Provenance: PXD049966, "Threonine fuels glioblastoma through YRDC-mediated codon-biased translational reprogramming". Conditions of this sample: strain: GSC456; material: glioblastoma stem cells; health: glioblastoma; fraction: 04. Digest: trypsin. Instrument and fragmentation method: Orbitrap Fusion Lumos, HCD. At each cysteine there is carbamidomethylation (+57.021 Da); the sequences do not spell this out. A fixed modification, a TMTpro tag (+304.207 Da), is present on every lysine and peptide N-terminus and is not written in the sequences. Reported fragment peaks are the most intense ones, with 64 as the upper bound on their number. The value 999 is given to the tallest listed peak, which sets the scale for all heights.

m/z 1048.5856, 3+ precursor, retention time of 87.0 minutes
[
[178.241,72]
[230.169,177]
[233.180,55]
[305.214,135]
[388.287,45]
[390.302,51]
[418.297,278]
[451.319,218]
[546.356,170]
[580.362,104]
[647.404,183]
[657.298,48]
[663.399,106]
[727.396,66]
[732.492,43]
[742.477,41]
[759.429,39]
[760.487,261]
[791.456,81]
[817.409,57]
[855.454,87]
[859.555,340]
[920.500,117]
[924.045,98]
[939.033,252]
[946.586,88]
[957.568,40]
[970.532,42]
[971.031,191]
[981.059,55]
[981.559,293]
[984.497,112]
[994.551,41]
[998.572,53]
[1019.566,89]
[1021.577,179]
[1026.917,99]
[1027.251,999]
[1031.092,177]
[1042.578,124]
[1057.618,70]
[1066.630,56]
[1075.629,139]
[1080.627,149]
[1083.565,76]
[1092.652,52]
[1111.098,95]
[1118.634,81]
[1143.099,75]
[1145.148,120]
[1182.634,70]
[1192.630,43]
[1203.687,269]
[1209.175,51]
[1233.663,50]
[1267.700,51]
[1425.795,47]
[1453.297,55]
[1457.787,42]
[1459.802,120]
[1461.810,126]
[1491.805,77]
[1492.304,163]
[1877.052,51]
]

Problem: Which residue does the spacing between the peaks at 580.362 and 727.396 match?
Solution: Measured gap 147.034 versus residue mass 147.035: a match to methionine (M) with oxidation.

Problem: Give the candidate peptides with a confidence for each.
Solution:
1) LQTLVSEQPNKDVVEQM(ox)EK - very strong

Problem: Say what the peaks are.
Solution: p-64^3+ 1027.251, b5 859.555, b12^2+ 981.559, b1 418.297, b8 1203.687, b4 760.487, y11-64^2+ 939.033, y1 451.319, y11^2+ 971.031, b3 647.404, b13^2+ 1031.092, b2 546.356, b14^2+ 1080.627, b7 1075.629, tag ion 305.214, p-18^3+ 1042.578, b15^2+ 1145.148, y5-64 920.500, y5 984.497, y3-64 663.399, y2 580.362, b11^2+ 924.045, y14-64^2+ 1111.098, y6-64 1019.566, b6 946.586, y4 855.454, y7-64 1118.634, y4-64 791.456, y6 1083.565, y14^2+ 1143.099, y7 1182.634, b7-18 1057.618, y3 727.396, a1 390.302, y11-64 1877.052, b16^2+ 1209.175, y8-64 1233.663, a4 732.492, y15^2+ 1192.630, b4-18 742.477, PNKDVV internal 957.568, PNKD internal 759.429

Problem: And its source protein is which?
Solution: Kinectin (KTN1, Q86UP2), residues 717 to 735.

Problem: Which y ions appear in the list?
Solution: y1, y2, y3, y4, y5, y6, y7, y11, y14 and y15.

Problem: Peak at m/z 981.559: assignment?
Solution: The ion at m/z 981.559 is b12^2+, corresponding to the first 12 residues (LQTLVSEQPNKD), charge 2+.